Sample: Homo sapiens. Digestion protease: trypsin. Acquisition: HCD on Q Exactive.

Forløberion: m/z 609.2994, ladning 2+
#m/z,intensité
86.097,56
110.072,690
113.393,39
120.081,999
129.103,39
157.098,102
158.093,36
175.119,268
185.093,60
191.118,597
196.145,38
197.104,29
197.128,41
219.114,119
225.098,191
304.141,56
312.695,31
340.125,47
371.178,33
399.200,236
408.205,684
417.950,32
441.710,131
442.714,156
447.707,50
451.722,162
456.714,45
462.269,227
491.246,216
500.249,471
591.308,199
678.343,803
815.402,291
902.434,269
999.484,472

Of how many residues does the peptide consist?
11 residues.

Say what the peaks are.
86.097 [L/I immonium], 110.072 [H immonium], 120.081 [F immonium], 157.098 [internal-PS-CO], 158.093 [y1-NH3], 175.119 [y1], 185.093 [internal-PS], 191.118 [a2], 197.104 [internal-SH-CO], 219.114 [b2], 225.098 [internal-SH], 399.200 [y7-H2O++], 408.205 [y7++], 442.714 [y8-H2O++], 451.722 [y8++], 462.269 [y4], 491.246 [y9-H2O++], 500.249 [y9++], 591.308 [y5], 678.343 [y6], 815.402 [y7], 902.434 [y8], 999.484 [y9]

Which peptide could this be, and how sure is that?
AFPSHSESSIR - 0.99

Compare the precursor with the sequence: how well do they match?
theoretical_mz=609.2991; error=+0.5 ppm.

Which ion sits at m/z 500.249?
The identity of the m/z 500.249 peak is y9++: the last 9 residues (PSHSESSIR), charge 2+.